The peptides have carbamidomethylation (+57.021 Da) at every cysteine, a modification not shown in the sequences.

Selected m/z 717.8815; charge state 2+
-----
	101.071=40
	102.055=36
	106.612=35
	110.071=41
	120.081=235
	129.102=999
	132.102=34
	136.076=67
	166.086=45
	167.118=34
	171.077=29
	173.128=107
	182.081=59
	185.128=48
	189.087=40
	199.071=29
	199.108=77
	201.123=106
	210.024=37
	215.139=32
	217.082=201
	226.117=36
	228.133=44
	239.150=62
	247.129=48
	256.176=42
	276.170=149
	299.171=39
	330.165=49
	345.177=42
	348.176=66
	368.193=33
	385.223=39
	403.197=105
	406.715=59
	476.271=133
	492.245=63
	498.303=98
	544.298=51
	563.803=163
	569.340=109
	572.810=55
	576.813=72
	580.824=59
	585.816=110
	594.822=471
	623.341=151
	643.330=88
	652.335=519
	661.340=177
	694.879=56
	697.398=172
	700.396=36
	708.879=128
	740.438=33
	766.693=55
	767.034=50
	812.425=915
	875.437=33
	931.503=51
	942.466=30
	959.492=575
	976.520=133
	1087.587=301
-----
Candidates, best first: {"VREIAQDFKTDL": 0.99}
PTMs: none
Chemical formula: C63H103N17O21
Precursor error: -2.1 ppm
Matched intensity: 65%
Bonds covered: 10 of 11
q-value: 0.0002
Observed mass: 1433.748 Da
Marked peaks:
  132.102 y1+
  247.129 y2+
  348.176 y3+
  476.271 y4+
  623.341 y5+
  256.176 b2+
  385.223 b3+
  498.303 b4+
  569.340 b5+
  697.398 b6+
  812.425 b7+
  406.715 b7++
  959.492 b8+
  1087.587 b9+
  544.298 b9++
  594.822 b10++
  652.335 b11++
  330.165 y3-H2O+
  239.150 b2-NH3+
  368.193 b3-NH3+
  942.466 b8-NH3+
  585.816 b10-H2O++
  643.330 b11-H2O++
  931.503 a8+
  708.879 precursor-H2O++
  185.128 int IA
  189.087 int TD-CO
  199.071 int TD-H2O
  217.082 int TD
  276.170 int FK
  345.177 int KTD
  492.245 int DFKT
  101.071 Q immonium
  102.055 E immonium
  120.081 F immonium

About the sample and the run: The sample material stems from Homo sapiens. Experimental condition: material: prefrontal cortex, sarkosyl-insoluble filament extract; clinical group: FTLD-TDP type C; extract: sarkosyl-insoluble, chymotrypsin digest; fraction: 2. Protein cleavage by chymotrypsin. Instrument = Q Exactive Plus; fragmentation = HCD.